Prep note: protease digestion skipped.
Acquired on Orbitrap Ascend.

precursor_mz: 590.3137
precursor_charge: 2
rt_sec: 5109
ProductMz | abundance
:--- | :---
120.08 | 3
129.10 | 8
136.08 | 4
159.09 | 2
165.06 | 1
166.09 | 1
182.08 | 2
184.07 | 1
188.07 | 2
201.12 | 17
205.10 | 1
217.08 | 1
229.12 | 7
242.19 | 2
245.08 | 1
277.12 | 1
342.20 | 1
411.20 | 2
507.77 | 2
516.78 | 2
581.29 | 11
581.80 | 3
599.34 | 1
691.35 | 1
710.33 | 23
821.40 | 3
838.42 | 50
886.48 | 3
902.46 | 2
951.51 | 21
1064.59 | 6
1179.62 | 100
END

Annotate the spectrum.
y1 at 166.09, y4 at 581.29, y5 at 710.33, y6 at 838.42, y7 at 951.51, y8 at 1064.59, b2 at 229.12, b3 at 342.20, b5 at 599.34, b7 at 886.48, b8²⁺ at 507.77, y2-NH3 at 277.12, y6-NH3 at 821.40, y6-NH3²⁺ at 411.20, a2 at 201.12, parent-NH3²⁺ at 581.80, parent at 1179.62, IK internal at 242.19, Imm-F at 120.08

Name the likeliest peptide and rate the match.
DLIKEMRQF [secure, 99%]

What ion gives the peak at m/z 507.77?
The peak at m/z 507.77 is assigned to b8²⁺, which represents the first 8 residues (DLIKEMRQ), charge 2+.

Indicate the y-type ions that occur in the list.
y1, y4, y5, y6, y7 and y8.

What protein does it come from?
Spermidine synthase (SRM, P19623), residues 215 to 223.

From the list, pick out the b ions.
b2, b3, b5, b7 and b8.